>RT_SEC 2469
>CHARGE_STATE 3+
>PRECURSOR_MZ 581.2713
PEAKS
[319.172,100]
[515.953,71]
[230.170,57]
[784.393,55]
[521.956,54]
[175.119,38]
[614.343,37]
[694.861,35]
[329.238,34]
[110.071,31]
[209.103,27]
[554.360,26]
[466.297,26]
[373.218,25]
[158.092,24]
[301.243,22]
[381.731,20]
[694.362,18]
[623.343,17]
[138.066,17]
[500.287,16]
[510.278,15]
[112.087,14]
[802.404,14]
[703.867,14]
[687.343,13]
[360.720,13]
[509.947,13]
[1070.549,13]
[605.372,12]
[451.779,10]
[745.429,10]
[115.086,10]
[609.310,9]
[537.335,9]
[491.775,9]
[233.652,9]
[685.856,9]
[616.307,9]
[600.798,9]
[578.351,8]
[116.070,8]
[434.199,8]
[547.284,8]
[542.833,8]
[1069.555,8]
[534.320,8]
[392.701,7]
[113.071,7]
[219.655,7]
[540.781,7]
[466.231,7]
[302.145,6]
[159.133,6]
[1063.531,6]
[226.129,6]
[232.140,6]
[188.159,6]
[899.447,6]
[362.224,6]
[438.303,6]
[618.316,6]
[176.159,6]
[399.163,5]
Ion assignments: y1 +R at 175.119, y2 +G at 232.140, y3 +S at 319.172, y4 +D at 434.199, y5 +L at 547.284, b1 +(+229.16)-V at 329.238, b2 +H at 466.297, b2++ at 233.652, b3 +A at 537.335, y1-NH3 at 158.092, y3-NH3 at 302.145, y6-H3PO4 at 616.307, y7-H3PO4 at 687.343, y8-H3PO4 at 784.393, y8-H3PO4++ at 392.701, b5-H3PO4++ at 381.731, a1 at 301.243, a2 at 438.303, immonium H at 110.071, immonium R-NH3 at 112.087, cleaved tag at 230.170
Rank 1: (+229.16)-VHAS(+79.97)RPAS(+79.97)LDSGR
Estimated confidence: near certain
Modified residues: a TMT 6/10/11-plex tag on the N-terminus, phosphorylation on S4 and phosphorylation on S8
Molecular formula: C63[13C]4H115N22[15N]O27P2
Monoisotopic mass: 1740.7913 Da
Precursor mass error: +0.5 ppm
Matched intensity: 45%
Cleavages seen: 8 of 12
From protein: Girdin (CCDC88A, Q3V6T2)
Location: 1580-1592
Organism: Homo sapiens
Residues whose order the peaks leave open: S4-S8

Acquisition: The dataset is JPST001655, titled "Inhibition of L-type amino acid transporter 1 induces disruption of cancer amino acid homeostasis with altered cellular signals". Species of origin: Homo sapiens. Experimental condition: material: biliary tract cancer cells; strain: KKU-100; time: 30 min; extract: Fe(III)-IMAC phosphopeptide enrichment. The proteins had been digested by trypsin. Measured on Q Exactive.